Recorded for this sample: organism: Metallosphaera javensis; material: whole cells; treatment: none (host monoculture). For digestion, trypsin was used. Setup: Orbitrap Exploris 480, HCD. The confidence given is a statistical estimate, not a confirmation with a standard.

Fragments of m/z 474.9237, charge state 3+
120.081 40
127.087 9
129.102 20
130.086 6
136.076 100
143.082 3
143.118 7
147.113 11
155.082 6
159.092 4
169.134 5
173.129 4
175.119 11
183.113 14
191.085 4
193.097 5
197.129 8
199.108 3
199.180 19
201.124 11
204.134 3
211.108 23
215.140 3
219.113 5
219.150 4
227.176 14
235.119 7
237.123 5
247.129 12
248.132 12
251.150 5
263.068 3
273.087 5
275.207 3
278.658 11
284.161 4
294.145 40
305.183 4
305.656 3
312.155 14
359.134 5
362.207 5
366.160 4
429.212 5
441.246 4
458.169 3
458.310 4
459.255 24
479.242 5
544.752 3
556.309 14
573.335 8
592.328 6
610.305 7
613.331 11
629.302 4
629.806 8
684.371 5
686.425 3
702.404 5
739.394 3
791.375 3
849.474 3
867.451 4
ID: MPHLLFAGPPGTGK
Reliability: 99%
Competing matches: none found
Modified residues: none
Theoretical neutral mass: 1421.7489 Da
Intensity explained: 29%
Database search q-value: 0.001
Observed mass: 1421.749 Da
Order taken from the database: M1-H3
What each peak is:
y1 +K: 147.11
y2 +G: 204.13
y3 +T: 305.18
y4 +G: 362.21
y5 +P: 459.26
y6 +P: 556.31
y6^2+: 278.66
y7 +G: 613.33
y8 +A: 684.37
b3 +MPH: 366.16
b4 +L: 479.24
b5 +L: 592.33
b6 +F: 739.39
b8 +AG: 867.45
y1-18: 129.10
y1-17: 130.09
y5-18: 441.25
F immonium: 120.08